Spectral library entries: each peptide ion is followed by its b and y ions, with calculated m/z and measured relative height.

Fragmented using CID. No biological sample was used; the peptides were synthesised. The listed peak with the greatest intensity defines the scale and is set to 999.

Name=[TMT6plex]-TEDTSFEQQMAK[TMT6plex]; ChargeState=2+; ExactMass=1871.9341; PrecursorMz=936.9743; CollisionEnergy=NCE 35
  (331.218 60) b_1
  (376.276 210) y_1
  (447.313 210) y_2
  (460.260 160) b_2
  (575.287 999) b_3
  (578.353 190) y_3
  (676.335 120) b_4
  (706.412 180) y_4
  (707.348 40) y_10++
  (763.367 150) b_5
  (834.471 300) y_5
  (910.436 160) b_6
  (963.513 170) y_6
  (1039.478 370) b_7
  (1110.582 180) y_7
  (1167.537 190) b_8
  (1197.614 220) y_8
  (1295.595 230) b_9
  (1298.661 909) y_9
  (1413.688 160) y_10
  (1426.636 170) b_10
  (1497.673 170) b_11
  (1542.731 80) y_11

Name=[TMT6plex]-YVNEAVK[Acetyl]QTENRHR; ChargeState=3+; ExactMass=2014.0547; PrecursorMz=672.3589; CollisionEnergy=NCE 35
  (234.643 20) y_3++
  (291.665 180) y_4++
  (312.178 70) y_2
  (356.186 10) y_5++
  (393.234 100) b_1
  (406.710 20) y_6++
  (468.279 20) y_3
  (470.739 30) y_7++
  (492.302 90) b_2
  (538.303 30) b_7++
  (555.792 50) y_8++
  (582.322 30) y_4
  (602.332 50) b_8++
  (605.326 80) y_9++
  (606.345 150) b_3
  (640.845 340) y_10++
  (652.856 679) b_9++
  (705.366 30) y_11++
  (717.377 70) b_10++
  (735.387 260) b_4
  (762.387 110) y_12++
  (806.425 190) b_5
  (812.412 200) y_6
  (852.449 140) b_12++
  (905.493 210) b_6
  (920.979 999) b_13++
  (1075.599 50) b_7
  (1110.576 10) y_8
  (1203.657 30) b_8
  (1304.705 10) b_9
  (1433.747 40) b_10
  (1547.790 10) b_11

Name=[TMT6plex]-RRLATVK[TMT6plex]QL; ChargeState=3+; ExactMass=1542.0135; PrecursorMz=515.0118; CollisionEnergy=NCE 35
  (271.690 87) b_2++
  (328.232 37) b_3++
  (358.747 37) y_4++
  (363.750 62) b_4++
  (386.271 75) b_1
  (409.271 25) y_5++
  (414.274 87) b_5++
  (444.789 25) y_6++
  (463.809 325) b_6++
  (501.331 999) y_7++
  (542.372 12) b_2
  (579.382 150) y_8++
  (617.418 137) y_3
  (642.437 62) b_7++
  (655.456 25) b_3
  (716.487 75) y_4
  (817.534 37) y_5
  (888.572 37) y_6
  (1001.656 62) y_7

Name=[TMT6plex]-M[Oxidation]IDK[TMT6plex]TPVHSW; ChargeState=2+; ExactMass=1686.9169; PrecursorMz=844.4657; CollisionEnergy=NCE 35
  (292.129 30) y_2
  (313.158 30) y_5++
  (363.682 20) y_6++
  (377.206 70) b_1
  (429.188 230) y_3
  (490.290 50) b_2
  (532.315 120) b_5++
  (542.311 150) y_7++
  (580.841 20) b_6++
  (599.825 30) y_8++
  (605.317 539) b_3
  (625.309 350) y_5
  (630.375 260) b_7++
  (656.367 200) y_9++
  (698.905 989) b_8++
  (726.357 170) y_6
  (742.421 999) b_9++
  (962.575 120) b_4
  (1063.622 270) b_5
  (1083.615 999) y_7
  (1160.675 10) b_6
  (1198.642 90) y_8
  (1259.743 330) b_7
  (1311.726 100) y_9

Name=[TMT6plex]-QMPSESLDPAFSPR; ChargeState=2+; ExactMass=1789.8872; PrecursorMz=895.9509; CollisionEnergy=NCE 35
  (358.229 60) b_1
  (359.204 20) y_3
  (489.269 90) b_2
  (577.309 10) y_5
  (673.354 10) b_4
  (674.362 999) y_6
  (717.340 60) y_13++
  (789.389 10) y_7
  (802.397 50) b_5
  (889.429 10) b_6
  (989.505 30) y_9
  (1002.513 30) b_7
  (1117.540 909) b_8
  (1118.548 200) y_10
  (1205.580 10) y_11
  (1214.592 10) b_9
  (1285.630 10) b_10
  (1302.632 140) y_12
  (1432.698 30) b_11
  (1433.673 50) y_13
  (1519.730 10) b_12
  (1616.783 10) b_13

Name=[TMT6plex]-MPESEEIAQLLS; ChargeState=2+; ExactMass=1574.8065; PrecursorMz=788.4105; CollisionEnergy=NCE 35
  (361.211 250) b_1
  (932.423 999) b_6
  (1045.507 999) b_7
  (1116.544 749) b_8
  (1215.610 250) y_11
  (1244.603 999) b_9
  (1357.687 250) b_10

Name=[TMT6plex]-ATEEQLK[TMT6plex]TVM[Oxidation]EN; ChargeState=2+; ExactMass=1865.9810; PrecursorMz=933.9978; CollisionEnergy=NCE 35
  (531.298 166) b_3
  (629.874 500) b_7++
  (660.340 166) b_4
  (680.398 333) b_8++
  (729.932 999) b_9++
  (788.399 166) b_5
  (803.450 333) b_10++
  (867.971 833) b_11++
  (966.513 83) y_6
  (1258.741 83) b_7

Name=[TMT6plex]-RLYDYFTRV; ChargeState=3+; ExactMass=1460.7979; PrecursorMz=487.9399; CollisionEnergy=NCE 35
  (193.639 20) b_1++
  (331.713 20) b_3++
  (375.235 60) y_3
  (389.226 999) b_4++
  (400.701 30) y_6++
  (470.758 80) b_5++
  (522.303 80) y_4
  (544.292 70) b_6++
  (594.816 50) b_7++
  (685.367 310) y_5
  (800.394 20) y_6

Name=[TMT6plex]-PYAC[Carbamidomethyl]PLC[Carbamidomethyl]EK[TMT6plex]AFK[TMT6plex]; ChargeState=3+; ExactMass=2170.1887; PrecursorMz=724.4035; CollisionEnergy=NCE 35
  (376.276 440) y_1
  (476.323 629) y_4++
  (490.286 539) b_2
  (523.344 509) y_2
  (540.845 220) y_5++
  (561.323 689) b_3
  (594.381 609) y_3
  (620.860 599) y_6++
  (677.402 190) y_7++
  (725.928 70) y_8++
  (789.415 859) b_9++
  (805.944 729) y_9++
  (818.407 30) b_5
  (824.933 669) b_10++
  (841.462 999) y_10++
  (898.467 539) b_11++
  (922.994 569) y_11++
  (931.491 320) b_6
  (951.639 240) y_4
  (1080.682 140) y_5
  (1091.521 90) b_7
  (1220.564 250) b_8
  (1240.712 160) y_6
  (1353.797 30) y_7
  (1450.849 240) y_8
  (1610.880 50) y_9
  (1681.917 20) y_10
  (1844.980 20) y_11

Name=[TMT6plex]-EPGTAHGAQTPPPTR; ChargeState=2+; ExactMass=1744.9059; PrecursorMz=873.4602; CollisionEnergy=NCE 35
  (276.167 10) y_2
  (359.213 430) b_1
  (373.219 20) y_3
  (470.272 130) y_4
  (475.748 30) b_8++
  (513.287 60) b_3
  (531.278 70) y_10++
  (567.325 539) y_5
  (590.301 20) b_10++
  (614.335 90) b_4
  (638.828 10) b_11++
  (668.373 150) y_6
  (685.372 480) b_5
  (687.354 20) b_12++
  (694.357 869) y_14++
  (735.881 20) b_13++
  (786.404 30) b_14++
  (796.431 90) y_7
  (822.431 230) b_6
  (879.452 20) b_7
  (924.490 410) y_9
  (950.489 70) b_8
  (1061.549 350) y_10
  (1078.548 110) b_9
  (1132.586 110) y_11
  (1179.596 120) b_10
  (1233.633 40) y_12
  (1290.655 20) y_13
  (1373.701 30) b_12
  (1387.708 999) y_14
  (1571.802 80) b_14